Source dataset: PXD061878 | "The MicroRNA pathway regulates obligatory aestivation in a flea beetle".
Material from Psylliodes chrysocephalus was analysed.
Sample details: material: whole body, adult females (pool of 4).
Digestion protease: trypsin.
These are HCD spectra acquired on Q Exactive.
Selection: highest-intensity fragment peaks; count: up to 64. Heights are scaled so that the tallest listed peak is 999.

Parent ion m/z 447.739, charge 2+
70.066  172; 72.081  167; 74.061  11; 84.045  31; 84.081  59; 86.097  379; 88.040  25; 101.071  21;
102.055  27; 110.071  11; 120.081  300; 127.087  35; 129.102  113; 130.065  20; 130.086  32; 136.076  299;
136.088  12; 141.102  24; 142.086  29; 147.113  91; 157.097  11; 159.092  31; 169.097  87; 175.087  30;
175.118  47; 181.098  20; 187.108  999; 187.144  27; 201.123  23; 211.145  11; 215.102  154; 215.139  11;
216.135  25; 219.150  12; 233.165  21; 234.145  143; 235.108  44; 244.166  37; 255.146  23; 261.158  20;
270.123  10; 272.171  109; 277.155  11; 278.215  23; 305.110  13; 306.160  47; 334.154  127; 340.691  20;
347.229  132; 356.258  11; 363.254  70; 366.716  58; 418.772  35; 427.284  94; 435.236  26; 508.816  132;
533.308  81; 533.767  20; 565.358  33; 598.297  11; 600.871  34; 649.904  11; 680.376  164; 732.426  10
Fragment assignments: 72.081 (imm(V)), 84.081 (imm(K-NH3)), 86.097 (imm(L/I)), 88.040 (a1), 120.081 (imm(F)), 129.102 (y1-H2O), 130.086 (y1-NH3), 147.113 (y1), 159.092 (imm(W)), 187.108 (a2), 201.123 (internal LS), 215.102 (b2), 216.135 (y2-H2O), 234.145 (y2), 306.160 (internal FW-CO), 334.154 (internal FW), 340.691 (y5(2+)), 347.229 (y3), 533.308 (y4), 680.376 (y5)
Candidate sequences: {"DVFWLSK": "99%"}
Molecular formula: C44H63N9O11 | Theoretical neutral mass: 893.4647 Da | Share of listed intensity explained: 63% | Protein match: Actin-related protein 2 (PSYICH_LOCUS7028, A0A9P0CP64) | Position in protein: 369-375 | Organism: Psylliodes chrysocephalus | Measured neutral mass: 893.463 Da | Order not shown by the fragments: D1-V2